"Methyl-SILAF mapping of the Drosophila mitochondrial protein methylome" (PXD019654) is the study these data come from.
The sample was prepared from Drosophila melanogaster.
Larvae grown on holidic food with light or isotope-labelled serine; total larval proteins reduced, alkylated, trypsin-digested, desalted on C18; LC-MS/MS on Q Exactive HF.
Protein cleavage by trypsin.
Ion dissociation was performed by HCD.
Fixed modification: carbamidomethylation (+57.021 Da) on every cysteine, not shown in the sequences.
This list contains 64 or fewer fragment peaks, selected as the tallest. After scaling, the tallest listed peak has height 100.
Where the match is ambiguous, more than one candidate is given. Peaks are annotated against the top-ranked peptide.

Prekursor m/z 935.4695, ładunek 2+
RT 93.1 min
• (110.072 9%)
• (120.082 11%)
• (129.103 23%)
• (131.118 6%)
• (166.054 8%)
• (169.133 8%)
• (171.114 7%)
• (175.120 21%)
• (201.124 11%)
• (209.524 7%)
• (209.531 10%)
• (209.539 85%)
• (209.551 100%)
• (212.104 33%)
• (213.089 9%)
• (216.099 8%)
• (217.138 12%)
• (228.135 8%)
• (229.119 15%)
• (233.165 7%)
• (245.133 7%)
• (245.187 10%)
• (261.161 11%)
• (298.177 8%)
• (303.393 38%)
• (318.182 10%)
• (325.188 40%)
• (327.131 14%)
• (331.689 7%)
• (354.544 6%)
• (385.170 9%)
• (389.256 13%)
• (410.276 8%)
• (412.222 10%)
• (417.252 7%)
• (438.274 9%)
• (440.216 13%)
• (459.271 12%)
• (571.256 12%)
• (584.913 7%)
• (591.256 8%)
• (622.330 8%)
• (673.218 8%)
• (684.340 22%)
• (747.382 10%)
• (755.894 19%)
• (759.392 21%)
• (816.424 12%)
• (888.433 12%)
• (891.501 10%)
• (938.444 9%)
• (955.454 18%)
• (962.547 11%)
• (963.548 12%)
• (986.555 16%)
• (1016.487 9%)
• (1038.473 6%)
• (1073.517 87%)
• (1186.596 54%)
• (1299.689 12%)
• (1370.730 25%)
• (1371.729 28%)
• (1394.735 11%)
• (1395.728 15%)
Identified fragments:
m/z 175.120: y1 +R
m/z 459.271: y4 +NVA
m/z 622.330: y5 +Y
m/z 759.392: y6 +H
m/z 888.433: y7 +E
m/z 1016.487: y8 +Q
m/z 1073.517: y9 +G
m/z 1186.596: y10 +I
m/z 1299.689: y11 +I
m/z 755.894: y13^2 +PN
m/z 245.133: b2 +IM
m/z 571.256: b5 +DPN
m/z 684.340: b6 +I
m/z 1395.728: y12-H2O
m/z 747.382: y13-NH3^2
m/z 217.138: a2
m/z 325.188: PNI internal
m/z 327.131: DPN internal
m/z 438.274: PNII internal
m/z 440.216: DPNI internal
m/z 110.072: imm(H)
ID: IMDPNIIGQEHYNVAR, 99%
PTMs: none
Elemental formula: C81H128N24O25S
Backbone bonds with an ion: 11 of 15
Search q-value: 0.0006
Residues whose order the peaks leave open: I1-M2, P4-N5, N13-A15